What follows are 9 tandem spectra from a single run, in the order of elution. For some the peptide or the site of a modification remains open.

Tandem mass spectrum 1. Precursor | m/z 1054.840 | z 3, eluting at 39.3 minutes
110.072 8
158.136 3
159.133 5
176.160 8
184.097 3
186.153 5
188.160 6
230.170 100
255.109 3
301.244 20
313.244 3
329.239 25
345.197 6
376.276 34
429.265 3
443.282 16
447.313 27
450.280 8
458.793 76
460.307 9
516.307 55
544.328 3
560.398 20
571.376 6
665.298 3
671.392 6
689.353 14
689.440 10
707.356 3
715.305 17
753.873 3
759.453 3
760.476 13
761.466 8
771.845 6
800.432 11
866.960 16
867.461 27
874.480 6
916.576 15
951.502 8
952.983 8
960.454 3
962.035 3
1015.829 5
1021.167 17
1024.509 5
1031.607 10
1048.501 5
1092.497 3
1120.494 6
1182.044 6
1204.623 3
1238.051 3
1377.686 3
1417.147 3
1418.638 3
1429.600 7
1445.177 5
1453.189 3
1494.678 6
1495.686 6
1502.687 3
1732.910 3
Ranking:
1) (+229.16)-VNK(+100.02)EC(+57.02)C(+57.02)HGDLLEC(+57.02)ADDRAELAK(+229.16) selected as M+1 (probable)
Identified fragments: 110.072 [immonium H] | 230.170 [cleaved tag] | 301.244 [a1] | 329.239 [b1] | 376.276 [y1] | 443.282 [b2] | 447.313 [y2] | 450.280 [y6-NH3²⁺] | 458.793 [y6²⁺] | 516.307 [y7²⁺] | 560.398 [y3] | 671.392 [b3] | 689.353 [y10²⁺] | 689.440 [y4] | 715.305 [b9²⁺] | 753.873 [y11²⁺] | 760.476 [y5] | 771.845 [b10²⁺] | 800.432 [b4] | 866.960 [y13²⁺] | 867.461 [y13²⁺ 13C] | 916.576 [y6] | 952.983 [y15²⁺] | 960.454 [b5] | 1031.607 [y7] | 1048.501 [prec-H2O³⁺] | 1092.497 [a6] | 1120.494 [b6] | 1377.686 [y10] | 1417.147 [y21²⁺] | 1429.600 [b9] | 1732.910 [y13]

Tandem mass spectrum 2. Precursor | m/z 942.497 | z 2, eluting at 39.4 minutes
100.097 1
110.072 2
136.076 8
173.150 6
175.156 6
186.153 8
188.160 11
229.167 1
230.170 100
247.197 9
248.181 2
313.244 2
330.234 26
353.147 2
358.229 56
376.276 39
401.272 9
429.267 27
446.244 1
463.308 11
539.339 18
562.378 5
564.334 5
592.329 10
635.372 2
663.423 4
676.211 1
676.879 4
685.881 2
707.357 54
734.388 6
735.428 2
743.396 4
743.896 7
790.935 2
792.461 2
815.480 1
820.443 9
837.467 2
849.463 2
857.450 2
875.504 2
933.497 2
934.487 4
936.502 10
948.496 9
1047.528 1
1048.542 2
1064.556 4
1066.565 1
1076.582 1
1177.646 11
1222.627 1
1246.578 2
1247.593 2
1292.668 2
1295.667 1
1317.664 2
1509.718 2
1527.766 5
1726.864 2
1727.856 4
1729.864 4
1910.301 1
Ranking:
1) (+229.16)-QAYDLQSD(-18.01)NVYK(+229.16) (probable)
Identified fragments: 136.076 [immonium Y] | 230.170 [cleaved tag] | 330.234 [a1] | 358.229 [b1] | 376.276 [y1] | 401.272 [a2] | 429.267 [b2] | 539.339 [y2] | 564.334 [a3] | 592.329 [b3] | 707.357 [b4] | 735.428 [y4-NH3] | 820.443 [b5] | 849.463 [y5] | 933.497 [prec-H2O²⁺] | 936.502 [y6] | 948.496 [b6] | 1047.528 [y7-NH3] | 1064.556 [y7] | 1177.646 [y8] | 1246.578 [b9] | 1292.668 [y9]

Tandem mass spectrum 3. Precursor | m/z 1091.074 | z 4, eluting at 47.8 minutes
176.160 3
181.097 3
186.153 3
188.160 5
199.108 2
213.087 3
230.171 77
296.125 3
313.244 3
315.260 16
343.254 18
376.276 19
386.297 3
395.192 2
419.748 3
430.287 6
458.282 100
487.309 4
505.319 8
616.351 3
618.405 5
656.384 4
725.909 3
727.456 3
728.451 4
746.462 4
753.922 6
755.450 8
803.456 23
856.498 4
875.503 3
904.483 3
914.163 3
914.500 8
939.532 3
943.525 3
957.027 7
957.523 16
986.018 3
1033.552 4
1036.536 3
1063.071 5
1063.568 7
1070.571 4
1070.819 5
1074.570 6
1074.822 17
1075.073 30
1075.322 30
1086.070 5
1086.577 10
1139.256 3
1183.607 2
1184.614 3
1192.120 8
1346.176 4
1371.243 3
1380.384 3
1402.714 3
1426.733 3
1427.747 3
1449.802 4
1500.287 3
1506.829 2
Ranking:
1) (+229.16)-IDPTVTM(+15.99)MQVEEK(+229.16)PDVTYSDVGGC(+57.02)K(+229.16)EQIEK(+229.16) selected as M+2 (possible)
2) (+229.16)-IDPTVTMM(+15.99)QVEEK(+229.16)PDVTYSDVGGC(+57.02)K(+229.16)EQIEK(+229.16) selected as M+2 (possible)
Identified fragments (best match): 181.097 [internal PT-H2O] | 199.108 [internal PT] | 213.087 [internal DP] | 230.171 [cleaved tag] | 315.260 [a1] | 343.254 [b1] | 376.276 [y1] | 430.287 [a2] | 458.282 [b2] | 487.309 [y2-H2O] | 505.319 [y2] | 616.351 [internal EEK(+229.16)] | 618.405 [y3] | 656.384 [b4] | 727.456 [a5] | 728.451 [y4-H2O] | 746.462 [y4] | 753.922 [y9²⁺] | 755.450 [b5] | 803.456 [y10²⁺] | 856.498 [b6] | 875.503 [y5] | 904.483 [y12²⁺] | 914.163 [y18³⁺] | 914.500 [y18³⁺ 13C] | 939.532 [b7-CH4SO] | 986.018 [y13²⁺] | 1036.536 [y14²⁺] | 1070.571 [b8-CH4SO] | 1074.570 [prec-CH4SO⁴⁺] | 1074.822 [prec-CH4SO⁴⁺ 13C] | 1075.073 [prec-CH4SO⁴⁺ 13C2] | 1075.322 [prec-CH4SO⁴⁺ 13C3] | 1086.070 [y15²⁺] | 1086.577 [y15²⁺ 13C] | 1183.607 [y17-NH3²⁺] | 1192.120 [y17²⁺] | 1449.802 [y8] | 1506.829 [y9]

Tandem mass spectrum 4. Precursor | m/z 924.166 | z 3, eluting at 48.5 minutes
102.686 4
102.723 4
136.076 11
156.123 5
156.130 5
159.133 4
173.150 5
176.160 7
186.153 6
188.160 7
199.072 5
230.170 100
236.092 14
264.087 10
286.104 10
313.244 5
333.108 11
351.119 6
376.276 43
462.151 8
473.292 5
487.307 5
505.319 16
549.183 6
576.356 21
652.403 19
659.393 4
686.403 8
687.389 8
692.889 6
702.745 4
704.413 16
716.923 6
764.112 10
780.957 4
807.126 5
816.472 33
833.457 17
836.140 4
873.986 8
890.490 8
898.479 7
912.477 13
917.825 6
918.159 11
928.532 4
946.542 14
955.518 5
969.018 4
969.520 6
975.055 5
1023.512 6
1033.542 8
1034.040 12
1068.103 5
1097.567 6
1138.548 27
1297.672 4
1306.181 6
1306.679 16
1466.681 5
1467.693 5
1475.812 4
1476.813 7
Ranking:
1) (+229.16)-YSESVK(+100.02)DAQEK(+229.16)LEQAEK(+229.16) selected as M+1 (probable)
Identified fragments: 136.076 [immonium Y] | 230.170 [cleaved tag] | 376.276 [y1] | 487.307 [y2-H2O] | 505.319 [y2] | 576.356 [y3] | 652.403 [y7²⁺] | 686.403 [y4-H2O] | 687.389 [y4-NH3] | 704.413 [y4] | 716.923 [y8²⁺] | 780.957 [y9²⁺] | 816.472 [y10²⁺] | 833.457 [y5] | 873.986 [y11²⁺] | 912.477 [b11²⁺] | 917.825 [prec-H2O³⁺] | 918.159 [prec-NH3³⁺] | 928.532 [y6-H2O] | 946.542 [y6] | 969.018 [b12²⁺] | 969.520 [b12²⁺ 13C] | 1023.512 [b6] | 1033.542 [b13²⁺] | 1034.040 [b13²⁺ 13C] | 1097.567 [b14²⁺] | 1138.548 [b7] | 1466.681 [b10] | 1467.693 [b10 13C]

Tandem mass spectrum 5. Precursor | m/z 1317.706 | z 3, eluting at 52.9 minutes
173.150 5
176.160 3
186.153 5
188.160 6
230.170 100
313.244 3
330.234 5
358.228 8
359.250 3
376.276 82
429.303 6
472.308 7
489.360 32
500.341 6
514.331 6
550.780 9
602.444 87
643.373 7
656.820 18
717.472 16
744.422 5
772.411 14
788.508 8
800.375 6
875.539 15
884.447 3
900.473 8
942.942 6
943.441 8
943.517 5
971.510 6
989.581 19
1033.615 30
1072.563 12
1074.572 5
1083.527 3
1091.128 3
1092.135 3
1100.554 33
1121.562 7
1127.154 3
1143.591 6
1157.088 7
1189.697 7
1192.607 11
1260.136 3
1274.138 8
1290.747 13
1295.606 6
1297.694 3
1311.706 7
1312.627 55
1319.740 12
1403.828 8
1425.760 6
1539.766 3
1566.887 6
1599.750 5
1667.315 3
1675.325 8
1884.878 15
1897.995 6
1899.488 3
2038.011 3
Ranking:
1) (+229.16)-QREEQAEPDGTEVADK(+229.16)AAYLTSLNSADLLK(+229.16) selected as M+1 (confident)
Identified fragments: 230.170 [cleaved tag] | 330.234 [a1] | 358.228 [b1] | 359.250 [y1-NH3] | 376.276 [y1] | 429.303 [internal K(+229.16)A] | 489.360 [y2] | 500.341 [internal K(+229.16)AA] | 514.331 [b2] | 550.780 [b7²⁺] | 602.444 [y3] | 643.373 [b3] | 656.820 [b9²⁺] | 717.472 [y4] | 744.422 [a4] | 772.411 [b4] | 788.508 [y5] | 800.375 [b12²⁺] | 875.539 [y6] | 900.473 [b5] | 942.942 [b15²⁺] | 943.441 [b15²⁺ 13C] | 943.517 [a6] | 971.510 [b6] | 989.581 [y7] | 1033.615 [y15²⁺] | 1072.563 [a7] | 1083.527 [b7-NH3] | 1091.128 [y16²⁺] | 1100.554 [b7] | 1121.562 [b16²⁺] | 1157.088 [b17²⁺] | 1189.697 [y9] | 1192.607 [b18²⁺] | 1274.138 [b19²⁺] | 1290.747 [y10] | 1295.606 [b9-NH3] | 1312.627 [b9] | 1319.740 [y21²⁺] | 1403.828 [y11] | 1566.887 [y12] | 1599.750 [b12] | 1884.878 [b15]

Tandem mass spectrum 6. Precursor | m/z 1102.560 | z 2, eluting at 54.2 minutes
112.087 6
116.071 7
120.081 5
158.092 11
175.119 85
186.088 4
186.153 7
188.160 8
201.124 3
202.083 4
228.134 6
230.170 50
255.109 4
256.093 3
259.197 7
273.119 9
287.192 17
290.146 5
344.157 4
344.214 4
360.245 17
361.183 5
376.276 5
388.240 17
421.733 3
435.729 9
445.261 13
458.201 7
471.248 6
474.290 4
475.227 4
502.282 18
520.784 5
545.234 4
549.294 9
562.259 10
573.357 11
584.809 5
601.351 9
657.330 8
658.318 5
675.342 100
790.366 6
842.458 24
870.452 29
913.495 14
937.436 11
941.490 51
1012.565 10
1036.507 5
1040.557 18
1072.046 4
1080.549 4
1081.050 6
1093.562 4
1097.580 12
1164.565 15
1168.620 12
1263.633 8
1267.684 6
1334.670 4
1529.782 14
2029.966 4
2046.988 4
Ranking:
1) (+229.16)-GTGGVD(-18.01)TAAVGAVFDISNADR (likely)
2) (+229.16)-GTGGVDT(-18.01)AAVGAVFDISNADR (unlikely)
Identified fragments (best match): 112.087 [immonium R-NH3] | 120.081 [immonium F] | 158.092 [y1-NH3] | 175.119 [y1] | 186.088 [internal NA] | 201.124 [internal IS] | 202.083 [internal SN] | 228.134 [internal AVG] | 230.170 [cleaved tag] | 259.197 [a1] | 273.119 [y2-NH3] | 287.192 [b1] | 290.146 [y2] | 344.157 [y3-NH3] | 360.245 [a2] | 361.183 [y3] | 388.240 [b2] | 445.261 [b3] | 458.201 [y4-NH3] | 474.290 [a4] | 475.227 [y4] | 502.282 [b4] | 545.234 [y5-NH3] | 562.259 [y5] | 573.357 [a5] | 601.351 [b5] | 657.330 [y6-H2O] | 658.318 [y6-NH3] | 675.342 [y6] | 790.366 [y7] | 842.458 [a8] | 870.452 [b8] | 913.495 [a9] | 937.436 [y8] | 941.490 [b9] | 1012.565 [a10] | 1036.507 [y9] | 1040.557 [b10] | 1093.562 [prec-H2O²⁺] | 1097.580 [b11] | 1164.565 [y11] | 1168.620 [b12] | 1263.633 [y12] | 1267.684 [b13] | 1334.670 [y13] | 1529.782 [b15]

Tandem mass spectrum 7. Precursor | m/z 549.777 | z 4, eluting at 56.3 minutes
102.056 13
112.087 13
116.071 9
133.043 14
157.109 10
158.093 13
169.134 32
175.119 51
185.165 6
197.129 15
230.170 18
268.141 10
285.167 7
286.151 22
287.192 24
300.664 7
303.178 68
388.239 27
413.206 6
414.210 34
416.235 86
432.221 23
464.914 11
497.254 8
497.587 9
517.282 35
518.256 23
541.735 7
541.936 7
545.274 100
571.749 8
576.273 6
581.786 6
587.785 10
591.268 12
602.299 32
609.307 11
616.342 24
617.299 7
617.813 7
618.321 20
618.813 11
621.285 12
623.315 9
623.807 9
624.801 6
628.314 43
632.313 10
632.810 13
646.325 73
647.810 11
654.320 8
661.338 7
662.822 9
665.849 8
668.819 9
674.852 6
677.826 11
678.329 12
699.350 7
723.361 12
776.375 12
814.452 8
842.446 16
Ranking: no peptide assigned

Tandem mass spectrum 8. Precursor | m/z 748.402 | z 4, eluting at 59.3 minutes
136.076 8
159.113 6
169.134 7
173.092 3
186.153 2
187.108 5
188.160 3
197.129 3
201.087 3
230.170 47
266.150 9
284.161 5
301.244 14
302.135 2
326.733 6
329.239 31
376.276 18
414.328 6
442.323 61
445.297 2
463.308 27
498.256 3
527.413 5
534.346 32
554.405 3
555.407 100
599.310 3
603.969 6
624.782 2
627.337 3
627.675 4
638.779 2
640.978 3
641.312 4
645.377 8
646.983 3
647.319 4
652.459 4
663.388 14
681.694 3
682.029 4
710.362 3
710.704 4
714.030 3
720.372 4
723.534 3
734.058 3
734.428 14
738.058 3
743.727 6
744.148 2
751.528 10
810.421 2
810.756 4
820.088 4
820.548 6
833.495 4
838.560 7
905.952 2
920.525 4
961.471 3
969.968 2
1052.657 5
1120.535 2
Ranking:
1) (+229.16)-VILPVSVDEYQVGQLYSVAEASK(+229.16) plus a calcium ion in place of two protons (+37.947 Da), site not determined (probable)
Identified fragments: 136.076 [immonium Y] | 159.113 [internal VS-CO] | 169.134 [internal PV-CO] | 173.092 [internal AE-CO] | 187.108 [internal VS] | 197.129 [internal PV] | 201.087 [internal AE] | 230.170 [cleaved tag] | 266.150 [internal PVS-H2O] | 284.161 [internal PVS] | 301.244 [a1] | 302.135 [internal SVD] | 329.239 [b1] | 376.276 [y1] | 414.328 [a2] | 442.323 [b2] | 445.297 [y2-H2O] | 463.308 [y2] | 498.256 [internal PVSVD] | 527.413 [a3] | 534.346 [y3] | 555.407 [b3] | 645.377 [y4-H2O] | 652.459 [b4] | 663.388 [y4] | 723.534 [a5] | 734.428 [y5] | 744.148 [prec-NH3⁴⁺] | 751.528 [b5] | 820.548 [b6-H2O] | 833.495 [y6] | 838.560 [b6] | 920.525 [y7] | 969.968 [y15²⁺] | 1052.657 [b8] | 1120.535 [y18²⁺]

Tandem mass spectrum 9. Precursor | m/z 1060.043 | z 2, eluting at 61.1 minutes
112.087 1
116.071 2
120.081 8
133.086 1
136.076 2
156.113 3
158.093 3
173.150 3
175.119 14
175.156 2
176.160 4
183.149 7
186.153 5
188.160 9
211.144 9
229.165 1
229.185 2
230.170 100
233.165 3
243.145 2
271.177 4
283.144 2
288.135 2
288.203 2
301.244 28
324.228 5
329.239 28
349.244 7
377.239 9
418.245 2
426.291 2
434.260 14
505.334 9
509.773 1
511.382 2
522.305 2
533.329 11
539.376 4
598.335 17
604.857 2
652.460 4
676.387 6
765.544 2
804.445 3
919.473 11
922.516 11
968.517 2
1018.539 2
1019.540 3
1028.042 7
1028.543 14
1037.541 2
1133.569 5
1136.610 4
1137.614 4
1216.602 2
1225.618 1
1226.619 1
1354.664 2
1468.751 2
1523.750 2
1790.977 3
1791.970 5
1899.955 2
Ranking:
1) (+229.16)-FGVE(+14.02)QDVDM(+15.99)VFASFIR (probable)
Identified fragments: 112.087 [immonium R-NH3] | 120.081 [immonium F] | 158.093 [y1-NH3] | 175.119 [y1] | 230.170 [cleaved tag] | 271.177 [y2-NH3] | 288.203 [y2] | 349.244 [a1] | 377.239 [b1] | 418.245 [y3-NH3] | 434.260 [b2] | 505.334 [a3] | 522.305 [y4] | 533.329 [b3] | 676.387 [b4] | 804.445 [b5] | 919.473 [b6] | 922.516 [y8-CH4SO] | 1018.539 [b7] | 1028.042 [prec-CH4SO²⁺] | 1028.543 [prec-CH4SO²⁺ 13C] | 1037.541 [y9-CH4SO] | 1133.569 [b8] | 1136.610 [y10-CH4SO] | 1137.614 [y10-CH4SO 13C] | 1216.602 [b9-CH4SO]

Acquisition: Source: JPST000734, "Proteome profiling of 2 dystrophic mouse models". Sample organism: Mus musculus. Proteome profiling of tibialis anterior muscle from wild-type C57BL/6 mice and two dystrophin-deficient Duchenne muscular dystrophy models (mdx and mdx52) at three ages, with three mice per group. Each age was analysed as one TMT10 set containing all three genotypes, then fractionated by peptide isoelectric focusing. Conditions of this sample: strain: C57BL/6 background; material: tibialis anterior muscle; health: mixed: healthy and Duchenne muscular dystrophy models; multiplexed genotypes: wild type, mdx, mdx52 (3 mice each); fraction: IEF fraction 28. The digestion used trypsin. Instrument: Q Exactive (fragmentation by HCD).